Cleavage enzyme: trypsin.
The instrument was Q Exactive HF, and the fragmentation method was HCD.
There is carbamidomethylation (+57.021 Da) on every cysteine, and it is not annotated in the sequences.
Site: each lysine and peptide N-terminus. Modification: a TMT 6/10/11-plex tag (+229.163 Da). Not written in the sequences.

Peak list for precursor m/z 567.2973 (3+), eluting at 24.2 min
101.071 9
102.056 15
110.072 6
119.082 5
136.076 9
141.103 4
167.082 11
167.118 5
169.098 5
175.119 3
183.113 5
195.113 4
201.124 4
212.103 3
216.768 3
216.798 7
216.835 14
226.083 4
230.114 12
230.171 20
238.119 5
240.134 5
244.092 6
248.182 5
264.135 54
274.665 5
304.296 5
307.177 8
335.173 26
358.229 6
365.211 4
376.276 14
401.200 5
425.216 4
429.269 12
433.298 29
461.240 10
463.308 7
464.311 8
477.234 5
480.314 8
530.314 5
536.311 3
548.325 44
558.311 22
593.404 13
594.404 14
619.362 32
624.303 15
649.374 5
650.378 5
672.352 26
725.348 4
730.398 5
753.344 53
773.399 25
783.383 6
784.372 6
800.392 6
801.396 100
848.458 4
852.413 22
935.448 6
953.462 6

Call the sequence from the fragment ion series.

The precursor has m/z 567.2973 and charge 3+, which gives a neutral mass of 1698.870 Da.

y series, reading in from the C-terminus, initial value water plus a proton (19.018):
y1 376.276: +357.258 = K(+229.16)
y2 433.298: +57.022 = G
y3 548.325: +115.027 = a mass that would fit D
y4 619.362: +71.037 = A
Last y ion to MH+: 1080.52 = a gap, left open

b ladder as read from the N-terminus, with a proton (1.007) as the base:
b2 461.240: +460.233 = a gap that may be A + C(+57.02), after taking off the terminal +229.16 (this step gives no order)
b3 624.303: +163.063 = Y
b4 753.344: +129.041 = E
b5 852.413: +99.069 = V
b6 953.462: +101.049 = T

b 953.462 plus y 619.362 differs from the neutral mass plus two protons by 128.06 = Q

Sequence with mass gaps: (460.233 Da)YEVTQA(115.027 Da)GK.

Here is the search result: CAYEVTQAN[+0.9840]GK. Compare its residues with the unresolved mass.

The gap of 460.233 is [+229.1629]-C[+57.0215]A, calculated 460.231.
The gap of 115.027 is N[+0.9840], calculated 115.027.
Its calculated mass is 1698.865 Da, and the precursor gives 1698.870.

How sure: 0.99
What each peak is:
mz,ion
376.276,y1
433.298,y2
548.325,y3
274.665,y3 2+
619.362,y4
461.240,b2
624.303,b3
753.344,b4
852.413,b5
953.462,b6
530.314,y3-H2O
730.398,y5-NH3
935.448,b6-H2O
725.348,a4
244.092,internal AN[+0.9840]G
101.071,imm. Q
102.056,imm. E
136.076,imm. Y
230.171,cleaved tag